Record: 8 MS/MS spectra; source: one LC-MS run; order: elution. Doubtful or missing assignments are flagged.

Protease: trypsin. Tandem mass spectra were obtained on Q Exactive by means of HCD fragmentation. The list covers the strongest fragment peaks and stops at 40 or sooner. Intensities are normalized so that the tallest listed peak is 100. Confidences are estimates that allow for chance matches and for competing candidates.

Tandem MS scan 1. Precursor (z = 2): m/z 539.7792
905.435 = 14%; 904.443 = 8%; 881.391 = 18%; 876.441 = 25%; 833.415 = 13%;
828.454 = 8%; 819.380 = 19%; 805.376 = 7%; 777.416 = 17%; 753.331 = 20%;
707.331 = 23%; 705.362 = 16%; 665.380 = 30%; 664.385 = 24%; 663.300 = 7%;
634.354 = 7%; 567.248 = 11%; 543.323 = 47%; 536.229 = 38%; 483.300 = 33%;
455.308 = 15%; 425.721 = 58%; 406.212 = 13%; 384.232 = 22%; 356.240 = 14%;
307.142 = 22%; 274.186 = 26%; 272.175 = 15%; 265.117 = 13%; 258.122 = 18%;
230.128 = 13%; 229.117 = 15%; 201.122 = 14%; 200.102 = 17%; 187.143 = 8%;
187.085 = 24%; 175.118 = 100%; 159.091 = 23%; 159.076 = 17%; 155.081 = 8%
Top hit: unassigned

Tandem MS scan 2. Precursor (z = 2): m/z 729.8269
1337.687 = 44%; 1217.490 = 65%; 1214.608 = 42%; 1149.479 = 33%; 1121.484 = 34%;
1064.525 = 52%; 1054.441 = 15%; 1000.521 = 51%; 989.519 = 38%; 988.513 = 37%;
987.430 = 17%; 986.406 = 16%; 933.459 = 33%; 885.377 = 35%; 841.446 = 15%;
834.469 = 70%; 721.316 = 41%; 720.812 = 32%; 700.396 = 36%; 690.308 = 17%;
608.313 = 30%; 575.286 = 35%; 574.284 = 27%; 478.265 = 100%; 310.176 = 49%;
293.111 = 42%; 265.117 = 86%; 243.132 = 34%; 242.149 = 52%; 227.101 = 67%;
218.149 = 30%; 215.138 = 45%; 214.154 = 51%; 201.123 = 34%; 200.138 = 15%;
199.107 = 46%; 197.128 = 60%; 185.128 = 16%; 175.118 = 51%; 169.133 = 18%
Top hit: QLYNASADTYYK and a sodium ion in place of a proton (+21.982 Da), position not fixed by the fragments (0.35); or none of these (0.65)
Peak assignments: 310.176 is y2, 574.284 is y4, 1054.441 is y9, 1217.490 is y10, 242.149 is b2, 885.377 is b8, 986.406 is b9, 1149.479 is b10, 214.154 is a2, 1121.484 is a10, 720.812 is p-H2O++, 721.316 is p-NH3++

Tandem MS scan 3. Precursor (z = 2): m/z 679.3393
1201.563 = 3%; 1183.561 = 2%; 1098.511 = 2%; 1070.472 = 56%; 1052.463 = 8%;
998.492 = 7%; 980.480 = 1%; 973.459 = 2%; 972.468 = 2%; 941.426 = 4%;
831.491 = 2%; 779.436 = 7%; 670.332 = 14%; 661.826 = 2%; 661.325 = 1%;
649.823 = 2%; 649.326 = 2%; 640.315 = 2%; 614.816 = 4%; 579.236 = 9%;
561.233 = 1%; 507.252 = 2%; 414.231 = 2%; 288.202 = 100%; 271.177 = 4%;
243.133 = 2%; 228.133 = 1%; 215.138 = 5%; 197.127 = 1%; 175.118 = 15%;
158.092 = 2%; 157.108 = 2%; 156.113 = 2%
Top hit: no reliable match

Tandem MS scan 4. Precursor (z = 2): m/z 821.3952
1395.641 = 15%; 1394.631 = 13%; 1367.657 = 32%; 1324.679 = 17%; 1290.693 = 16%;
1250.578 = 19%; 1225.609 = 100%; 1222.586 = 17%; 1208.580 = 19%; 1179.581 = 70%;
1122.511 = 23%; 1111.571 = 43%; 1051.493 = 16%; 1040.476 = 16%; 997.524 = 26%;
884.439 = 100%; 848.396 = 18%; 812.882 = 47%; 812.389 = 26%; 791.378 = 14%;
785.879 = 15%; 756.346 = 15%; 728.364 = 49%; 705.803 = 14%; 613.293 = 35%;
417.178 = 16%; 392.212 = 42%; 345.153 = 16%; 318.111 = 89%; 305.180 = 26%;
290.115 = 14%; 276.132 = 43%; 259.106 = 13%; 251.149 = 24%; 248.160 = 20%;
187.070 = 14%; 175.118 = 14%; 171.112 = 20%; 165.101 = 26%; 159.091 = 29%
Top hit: no reliable match

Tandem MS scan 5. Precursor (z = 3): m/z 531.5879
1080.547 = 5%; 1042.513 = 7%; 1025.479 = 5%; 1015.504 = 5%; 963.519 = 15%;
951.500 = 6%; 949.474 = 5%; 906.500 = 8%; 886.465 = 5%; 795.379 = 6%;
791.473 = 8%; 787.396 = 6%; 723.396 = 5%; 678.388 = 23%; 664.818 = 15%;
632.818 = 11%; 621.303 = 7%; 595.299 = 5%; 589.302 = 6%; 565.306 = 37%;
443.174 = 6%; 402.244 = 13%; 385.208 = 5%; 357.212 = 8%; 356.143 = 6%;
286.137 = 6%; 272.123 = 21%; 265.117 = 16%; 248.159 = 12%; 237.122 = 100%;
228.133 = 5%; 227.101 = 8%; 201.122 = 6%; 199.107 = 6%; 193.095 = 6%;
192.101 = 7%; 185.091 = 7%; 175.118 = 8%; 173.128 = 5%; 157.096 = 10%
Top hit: no reliable match

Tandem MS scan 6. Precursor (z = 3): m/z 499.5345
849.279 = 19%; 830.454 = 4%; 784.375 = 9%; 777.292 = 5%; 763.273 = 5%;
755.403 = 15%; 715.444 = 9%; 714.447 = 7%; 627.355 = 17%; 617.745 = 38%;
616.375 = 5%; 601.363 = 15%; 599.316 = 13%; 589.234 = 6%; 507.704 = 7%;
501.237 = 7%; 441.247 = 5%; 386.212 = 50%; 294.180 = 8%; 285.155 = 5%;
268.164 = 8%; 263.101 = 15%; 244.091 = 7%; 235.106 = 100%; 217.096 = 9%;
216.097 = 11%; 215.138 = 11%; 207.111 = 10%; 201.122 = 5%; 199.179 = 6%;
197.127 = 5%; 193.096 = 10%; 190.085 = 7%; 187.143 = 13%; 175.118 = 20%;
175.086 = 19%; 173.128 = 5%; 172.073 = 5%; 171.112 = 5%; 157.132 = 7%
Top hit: DFGYSFPC[Carbamidomethyl]DGPGR plus a sodium ion in place of a proton (+21.982 Da), site not determined (0.40); or none of these (0.60)
Peak assignments: 175.118 is y1, 386.212 is y4, 507.704 is y9++, 589.234 is y10++, 617.745 is y11++, 263.101 is b2, 763.273 is y7-NH3, 235.106 is a2

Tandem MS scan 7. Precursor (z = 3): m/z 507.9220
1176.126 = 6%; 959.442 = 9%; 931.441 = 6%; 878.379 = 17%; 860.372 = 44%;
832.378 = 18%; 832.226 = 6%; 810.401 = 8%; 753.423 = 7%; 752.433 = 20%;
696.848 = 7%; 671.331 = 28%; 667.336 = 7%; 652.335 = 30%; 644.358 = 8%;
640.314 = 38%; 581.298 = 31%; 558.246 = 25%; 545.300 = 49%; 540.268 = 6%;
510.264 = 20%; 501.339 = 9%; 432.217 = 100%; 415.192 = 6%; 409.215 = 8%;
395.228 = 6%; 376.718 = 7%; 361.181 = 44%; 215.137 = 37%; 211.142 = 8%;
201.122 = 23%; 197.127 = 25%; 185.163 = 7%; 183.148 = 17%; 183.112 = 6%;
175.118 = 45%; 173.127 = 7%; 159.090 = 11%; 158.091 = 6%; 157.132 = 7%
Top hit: ELAENLGEVLAGER with a sodium ion in place of a proton (+21.982 Da); the site is not settled (0.90)
Peak assignments: 175.118 is y1, 361.181 is y3, 432.217 is y4, 545.300 is y5, 540.268 is y10++, 640.314 is y12++, 696.848 is y13++, 878.379 is b8, 158.091 is y1-NH3, 415.192 is y4-NH3, 860.372 is b8-H2O, 959.442 is b9-H2O, 215.137 is a2

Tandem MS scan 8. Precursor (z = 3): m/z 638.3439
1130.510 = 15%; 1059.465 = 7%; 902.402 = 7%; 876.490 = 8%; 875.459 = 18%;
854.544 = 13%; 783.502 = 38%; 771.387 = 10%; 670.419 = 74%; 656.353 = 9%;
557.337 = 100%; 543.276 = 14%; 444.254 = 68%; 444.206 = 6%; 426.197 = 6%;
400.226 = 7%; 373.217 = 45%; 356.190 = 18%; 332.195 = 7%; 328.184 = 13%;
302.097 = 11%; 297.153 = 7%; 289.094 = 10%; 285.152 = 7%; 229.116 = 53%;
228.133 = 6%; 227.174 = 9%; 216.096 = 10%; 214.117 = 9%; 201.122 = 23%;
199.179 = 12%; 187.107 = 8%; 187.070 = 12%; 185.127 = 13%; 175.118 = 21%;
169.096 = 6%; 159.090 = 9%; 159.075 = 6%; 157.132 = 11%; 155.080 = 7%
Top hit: IDLNEKDCQALLLAPTR (0.99)
PTMs: none
Error: +0.6 ppm
Cleavages seen: 8 of 16
Peak assignments: 175.118 is y1, 373.217 is y3, 444.254 is y4, 557.337 is y5, 670.419 is y6, 783.502 is y7, 854.544 is y8, 229.116 is b2, 1059.465 is b9, 1130.510 is b10, 356.190 is y3-NH3, 214.117 is y4-NH3++, 656.353 is y12-NH3++, 201.122 is a2, 157.132 is internal-AL-CO, 169.096 is internal-AP, 185.127 is internal-AL, 199.179 is internal-LL-CO, 227.174 is internal-LL, 228.133 is internal-LN